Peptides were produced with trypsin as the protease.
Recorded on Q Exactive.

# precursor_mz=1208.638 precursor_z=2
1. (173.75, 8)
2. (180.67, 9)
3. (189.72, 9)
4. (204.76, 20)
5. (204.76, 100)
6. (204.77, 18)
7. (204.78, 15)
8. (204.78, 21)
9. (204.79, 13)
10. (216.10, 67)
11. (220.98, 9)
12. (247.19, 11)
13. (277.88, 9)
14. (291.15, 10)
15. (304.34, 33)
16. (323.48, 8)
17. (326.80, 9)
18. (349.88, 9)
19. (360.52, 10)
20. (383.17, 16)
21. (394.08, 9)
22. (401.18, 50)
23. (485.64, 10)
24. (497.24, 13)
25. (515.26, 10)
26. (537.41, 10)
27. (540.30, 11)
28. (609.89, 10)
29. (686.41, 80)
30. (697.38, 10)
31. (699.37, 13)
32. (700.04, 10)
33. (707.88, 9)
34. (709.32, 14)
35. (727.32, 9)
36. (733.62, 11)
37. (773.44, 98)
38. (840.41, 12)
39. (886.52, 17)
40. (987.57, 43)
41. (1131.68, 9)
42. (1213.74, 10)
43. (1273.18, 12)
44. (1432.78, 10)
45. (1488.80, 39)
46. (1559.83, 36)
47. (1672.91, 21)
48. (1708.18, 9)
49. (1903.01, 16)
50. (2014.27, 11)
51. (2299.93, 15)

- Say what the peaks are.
  216.10	b2
383.17	b4-H2O
401.18	b4
497.24	b5-NH3
540.30	internal PSLLE
686.41	y6
707.88	y13-NH3++
727.32	b7-NH3
773.44	y7
840.41	b8-NH3
886.52	y8
987.57	y9
1213.74	y11
1488.80	y14
1559.83	y15
1672.91	y16
1903.01	y18

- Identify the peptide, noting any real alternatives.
  NTGQITELAGCDLLTISPSLLEK (0.99)

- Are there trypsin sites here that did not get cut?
  Zero missed sites.